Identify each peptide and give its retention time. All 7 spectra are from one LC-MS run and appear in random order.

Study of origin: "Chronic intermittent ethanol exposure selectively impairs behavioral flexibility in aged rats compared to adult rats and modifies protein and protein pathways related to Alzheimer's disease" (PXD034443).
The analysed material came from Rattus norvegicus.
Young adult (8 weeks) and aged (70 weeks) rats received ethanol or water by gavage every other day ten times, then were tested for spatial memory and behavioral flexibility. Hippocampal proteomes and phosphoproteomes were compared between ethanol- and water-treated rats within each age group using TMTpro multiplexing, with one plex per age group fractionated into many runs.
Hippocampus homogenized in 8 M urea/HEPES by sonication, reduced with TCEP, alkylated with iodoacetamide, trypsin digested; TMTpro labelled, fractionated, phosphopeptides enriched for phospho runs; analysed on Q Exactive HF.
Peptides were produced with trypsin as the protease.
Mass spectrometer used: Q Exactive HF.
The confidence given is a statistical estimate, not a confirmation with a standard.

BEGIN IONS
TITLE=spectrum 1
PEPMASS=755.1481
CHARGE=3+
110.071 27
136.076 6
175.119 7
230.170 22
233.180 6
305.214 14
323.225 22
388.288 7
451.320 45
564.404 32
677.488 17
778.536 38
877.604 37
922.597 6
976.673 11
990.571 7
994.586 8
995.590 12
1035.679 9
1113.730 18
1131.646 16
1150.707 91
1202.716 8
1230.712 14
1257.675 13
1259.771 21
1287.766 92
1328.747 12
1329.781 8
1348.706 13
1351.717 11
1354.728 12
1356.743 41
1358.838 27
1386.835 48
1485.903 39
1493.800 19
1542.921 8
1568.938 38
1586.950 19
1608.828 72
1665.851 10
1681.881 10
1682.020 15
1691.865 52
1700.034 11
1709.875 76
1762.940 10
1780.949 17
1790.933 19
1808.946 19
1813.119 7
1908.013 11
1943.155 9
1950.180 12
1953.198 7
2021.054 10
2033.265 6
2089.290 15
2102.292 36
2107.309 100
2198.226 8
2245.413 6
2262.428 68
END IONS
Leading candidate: [+304.2071]-ANK[+304.2071]LDHVVTIIK[+304.2071]
How sure: confident, 99%
Lower-ranked matches: none
What each peak is: 1287.766 [b6], 1150.707 [b5], 1386.835 [b7], 451.320 [y1], 1485.903 [b8], 778.536 [y4], 1568.938 [b9-H2O], 877.604 [y5], 564.404 [y2], 110.071 [Imm-H], 1358.838 [a7], 1259.771 [a6], 1586.950 [b9], 1113.730 [y7], 677.488 [y3], 1682.020 [b10-H2O], 305.214 [cleaved tag], 1700.034 [b10], 976.673 [y6], 1035.679 [b4], 1813.119 [b11], 922.597 [b3]
RT (min): 62.0

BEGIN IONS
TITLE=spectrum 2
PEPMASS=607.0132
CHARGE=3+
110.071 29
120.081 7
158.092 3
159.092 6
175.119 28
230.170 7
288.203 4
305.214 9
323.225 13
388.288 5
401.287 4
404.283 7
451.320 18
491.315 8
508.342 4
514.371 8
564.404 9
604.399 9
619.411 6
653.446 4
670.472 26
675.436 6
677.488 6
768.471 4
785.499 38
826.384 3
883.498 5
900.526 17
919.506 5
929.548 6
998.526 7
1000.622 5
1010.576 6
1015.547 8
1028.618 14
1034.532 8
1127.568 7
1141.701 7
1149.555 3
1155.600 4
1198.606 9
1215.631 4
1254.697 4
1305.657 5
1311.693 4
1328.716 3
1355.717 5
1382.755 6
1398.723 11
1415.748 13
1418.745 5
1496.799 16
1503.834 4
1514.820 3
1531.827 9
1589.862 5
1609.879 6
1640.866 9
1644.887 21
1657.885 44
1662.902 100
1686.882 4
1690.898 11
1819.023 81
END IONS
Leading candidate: [+304.2071]-VSLAEDDDRLIIR
How sure: confident, 99%
Lower-ranked matches: none
What each peak is: 1819.023 [prec], 785.499 [y6], 175.119 [y1], 670.472 [y5], 900.526 [y7], 1415.748 [y12], 1398.723 [y12-NH3], 1531.827 [b11], 1198.606 [y10-NH3], 604.399 [b3], 305.214 [cleaved tag], 1034.532 [b7], 514.371 [y4], 491.315 [b2], 1015.547 [y8], 998.526 [y8-NH3], 1127.568 [y9-NH3], 404.283 [b1], 675.436 [b4], 919.506 [b6], 1418.745 [b10], 883.498 [y7-NH3], 1305.657 [b9], 1503.834 [a11], 768.471 [y6-NH3], 401.287 [y3], 653.446 [y5-NH3], 1215.631 [y10], 1311.693 [y11-NH3], 288.203 [y2], 1149.555 [b8], 158.092 [y1-NH3], 1328.716 [y11]
RT (min): 63.0

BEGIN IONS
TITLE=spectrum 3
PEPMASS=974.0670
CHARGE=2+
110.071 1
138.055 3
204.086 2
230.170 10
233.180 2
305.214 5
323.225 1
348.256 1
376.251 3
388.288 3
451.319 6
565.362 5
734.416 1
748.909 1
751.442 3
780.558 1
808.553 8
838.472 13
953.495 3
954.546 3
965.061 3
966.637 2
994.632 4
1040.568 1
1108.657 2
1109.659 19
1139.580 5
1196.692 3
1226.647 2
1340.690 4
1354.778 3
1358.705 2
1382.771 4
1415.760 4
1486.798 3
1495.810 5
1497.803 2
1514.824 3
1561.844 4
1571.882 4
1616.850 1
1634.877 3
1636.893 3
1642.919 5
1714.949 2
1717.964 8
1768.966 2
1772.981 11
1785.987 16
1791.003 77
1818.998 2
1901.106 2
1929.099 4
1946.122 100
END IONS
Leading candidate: [+304.2071]-AK[+304.2071]WDSWNK[+304.2071]
How sure: confident, 99%
Lower-ranked matches: none
What each peak is: 1109.659 [b4], 838.472 [y4], 808.553 [b2], 451.319 [y1], 305.214 [cleaved tag], 1139.580 [y6], 565.362 [y2], 1382.771 [b6], 1571.882 [y7], 994.632 [b3], 1196.692 [b5], 953.495 [y5], 376.251 [b1], 751.442 [y3], 965.061 [prec-H2O 2+], 1354.778 [a6], 966.637 [a3], 780.558 [a2], 348.256 [a1], 748.909 [b7 2+], 734.416 [y3-NH3]
RT (min): 54.1

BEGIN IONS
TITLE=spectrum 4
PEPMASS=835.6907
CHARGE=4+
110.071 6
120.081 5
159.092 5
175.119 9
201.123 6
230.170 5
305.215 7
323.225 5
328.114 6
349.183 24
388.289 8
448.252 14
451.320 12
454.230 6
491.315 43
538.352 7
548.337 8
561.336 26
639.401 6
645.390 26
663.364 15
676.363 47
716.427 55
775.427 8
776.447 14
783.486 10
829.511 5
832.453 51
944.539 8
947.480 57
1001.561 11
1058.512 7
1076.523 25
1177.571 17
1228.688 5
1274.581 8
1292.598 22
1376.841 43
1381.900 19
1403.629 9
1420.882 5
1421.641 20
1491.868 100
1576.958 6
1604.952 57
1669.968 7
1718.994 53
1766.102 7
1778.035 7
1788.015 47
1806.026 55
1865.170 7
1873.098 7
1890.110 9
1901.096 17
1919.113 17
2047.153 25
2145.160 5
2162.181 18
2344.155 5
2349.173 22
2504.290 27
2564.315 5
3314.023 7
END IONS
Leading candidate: [+304.2071]-SVPGALDK[+304.2071]DLNSLEDTEDGVDLVSSR
How sure: confident, 99%
Lower-ranked matches: none
What each peak is: 1491.868 [b9], 947.480 [y9], 1604.952 [b10], 716.427 [b5], 1806.026 [b12], 1718.994 [b11], 832.453 [y8], 1788.015 [b12-H2O], 676.363 [y6], 491.315 [b2], 1376.841 [b8], 645.390 [b4], 561.336 [y5], 1076.523 [y10], 349.183 [y3], 1292.598 [y12], 1421.641 [y13], 1919.113 [b13], 1901.096 [b13-H2O], 1177.571 [y11], 663.364 [int. DK[+304.2071]D], 448.252 [y4], 776.447 [int. LDK[+304.2071]D], 175.119 [y1], 1403.629 [y13-H2O], 944.539 [b7], 548.337 [int. DK[+304.2071]], 775.427 [y7], 1274.581 [y12-H2O], 1778.035 [a12], 305.215 [cleaved tag], 1058.512 [y10-H2O], 201.123 [int. SL], 454.230 [int. PGALD], 1576.958 [a10], 2145.160 [b15-H2O], 829.511 [b6]
RT (min): 83.6

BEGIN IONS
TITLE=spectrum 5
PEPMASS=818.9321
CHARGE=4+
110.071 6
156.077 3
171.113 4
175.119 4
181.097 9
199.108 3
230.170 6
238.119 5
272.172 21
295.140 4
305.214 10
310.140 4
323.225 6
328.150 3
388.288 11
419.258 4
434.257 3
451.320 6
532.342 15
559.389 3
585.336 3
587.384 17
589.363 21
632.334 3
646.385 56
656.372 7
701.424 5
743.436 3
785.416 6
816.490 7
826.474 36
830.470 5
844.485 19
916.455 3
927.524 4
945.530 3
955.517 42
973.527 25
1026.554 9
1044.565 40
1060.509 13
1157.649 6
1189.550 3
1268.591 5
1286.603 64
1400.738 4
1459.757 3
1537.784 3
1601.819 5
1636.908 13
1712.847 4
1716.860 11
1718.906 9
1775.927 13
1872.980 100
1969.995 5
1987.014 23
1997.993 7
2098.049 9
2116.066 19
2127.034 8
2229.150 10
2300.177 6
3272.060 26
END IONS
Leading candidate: [+304.2071]-GGLGGPTEALENPGK[+304.2071]PEGSMEAALEPR
How sure: confident, 99%
Lower-ranked matches: none
What each peak is: 1872.980 [y15], 1286.603 [y12], 646.385 [b5], 955.517 [b8-H2O], 1044.565 [b9], 826.474 [b7-H2O], 973.527 [b8], 1987.014 [y16], 589.363 [b4], 272.172 [y2], 2116.066 [y17], 844.485 [b7], 587.384 [int. PGK[+304.2071]], 532.342 [b3], 1775.927 [y14], 1060.509 [y10], 305.214 [cleaved tag], 2229.150 [y18], 2098.049 [y17-H2O], 1026.554 [b9-H2O], 1718.906 [y13], 181.097 [int. PT-H2O], 656.372 [y6], 816.490 [a7], 1157.649 [b10], 2300.177 [y19], 785.416 [y7], 701.424 [int. NPGK[+304.2071]], 1969.995 [y16-NH3], 1268.591 [y12-H2O], 1400.738 [b12], 175.119 [y1], 419.258 [b2], 171.113 [int. GL], 310.140 [int. PTE-H2O], 1537.784 [b14-NH3], 585.336 [y5], 945.530 [a8], 1189.550 [y11], 916.455 [y8], 743.436 [b6], 199.108 [int. PT], 328.150 [int. PTE]
RT (min): 70.2

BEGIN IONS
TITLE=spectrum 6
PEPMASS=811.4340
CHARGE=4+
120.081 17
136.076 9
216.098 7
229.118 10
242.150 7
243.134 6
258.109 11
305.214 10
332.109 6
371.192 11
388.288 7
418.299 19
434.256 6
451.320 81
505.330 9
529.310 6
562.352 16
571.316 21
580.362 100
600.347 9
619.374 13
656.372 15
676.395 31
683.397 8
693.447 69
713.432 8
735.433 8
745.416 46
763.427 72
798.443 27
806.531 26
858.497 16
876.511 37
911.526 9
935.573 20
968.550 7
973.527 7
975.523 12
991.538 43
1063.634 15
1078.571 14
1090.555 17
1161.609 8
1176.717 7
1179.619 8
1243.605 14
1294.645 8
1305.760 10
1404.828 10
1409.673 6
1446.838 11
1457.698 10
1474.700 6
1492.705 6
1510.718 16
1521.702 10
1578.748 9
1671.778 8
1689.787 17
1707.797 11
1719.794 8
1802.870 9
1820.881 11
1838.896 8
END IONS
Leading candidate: [+304.2071]-LSNGSIDSTDDTSQIVELQELLEK[+304.2071]
How sure: confident, 99%
Lower-ranked matches: none
What each peak is: 580.362 [y2], 451.320 [y1], 763.427 [b5], 693.447 [y3], 745.416 [b5-H2O], 991.538 [b7], 876.511 [b6], 676.395 [b4], 806.531 [y4], 935.573 [y5], 418.299 [b1], 858.497 [b6-H2O], 1510.718 [b12], 562.352 [y2-H2O], 1063.634 [y6], 1078.571 [b8], 619.374 [b3], 371.192 [int. ELQ], 1820.881 [b15-H2O], 1707.797 [b14-H2O], 258.109 [int. QE], 305.214 [cleaved tag], 229.118 [int. ID], 1305.760 [y8], 1404.828 [y9], 505.330 [b2], 735.433 [a5], 1179.619 [b9], 1161.609 [b9-H2O], 1294.645 [b10], 1838.896 [b15], 242.150 [int. QI], 1176.717 [y7], 973.527 [b7-H2O], 216.098 [int. SQ], 243.134 [int. EL], 1492.705 [b12-H2O], 332.109 [int. TDD], 1409.673 [b11]
RT (min): 100.2

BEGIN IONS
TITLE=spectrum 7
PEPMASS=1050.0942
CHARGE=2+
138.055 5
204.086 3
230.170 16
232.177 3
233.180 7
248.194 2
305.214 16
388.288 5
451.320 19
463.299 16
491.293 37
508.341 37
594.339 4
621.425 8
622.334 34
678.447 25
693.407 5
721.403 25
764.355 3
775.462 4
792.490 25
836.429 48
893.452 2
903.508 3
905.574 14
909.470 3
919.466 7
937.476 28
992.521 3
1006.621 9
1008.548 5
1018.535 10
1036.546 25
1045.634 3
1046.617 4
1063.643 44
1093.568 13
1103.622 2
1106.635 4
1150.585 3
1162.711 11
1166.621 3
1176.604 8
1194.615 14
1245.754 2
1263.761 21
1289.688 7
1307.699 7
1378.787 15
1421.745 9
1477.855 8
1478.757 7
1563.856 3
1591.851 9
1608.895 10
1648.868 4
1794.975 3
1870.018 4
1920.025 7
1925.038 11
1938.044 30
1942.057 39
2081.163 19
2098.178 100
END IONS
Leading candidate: [+304.2071]-WMVDTVGTLNGLGK[+304.2071]
How sure: confident, 99%
Lower-ranked matches: none
What each peak is: 836.429 [b4], 1063.643 [y8], 508.341 [y2], 491.293 [b1], 622.334 [b2], 937.476 [b5], 792.490 [y5], 1036.546 [b6], 678.447 [y4], 721.403 [b3], 1263.761 [y10], 451.320 [y1], 305.214 [cleaved tag], 463.299 [a1], 1378.787 [y11], 1194.615 [b8], 905.574 [y6], 1093.568 [b7], 1162.711 [y9], 1608.895 [y13], 1018.535 [b6-H2O], 1006.621 [y7], 1591.851 [b12], 1421.745 [b10], 1176.604 [b8-H2O], 621.425 [y3], 1477.855 [y12], 1289.688 [b9-H2O], 1478.757 [b11], 919.466 [b5-H2O], 1307.699 [b9], 1008.548 [a6], 693.407 [a3], 594.339 [a2], 1648.868 [b13], 775.462 [y5-NH3], 1046.617 [y8-NH3], 1166.621 [a8], 1563.856 [a12], 1045.634 [y8-H2O], 1245.754 [y10-H2O]
RT (min): 90.3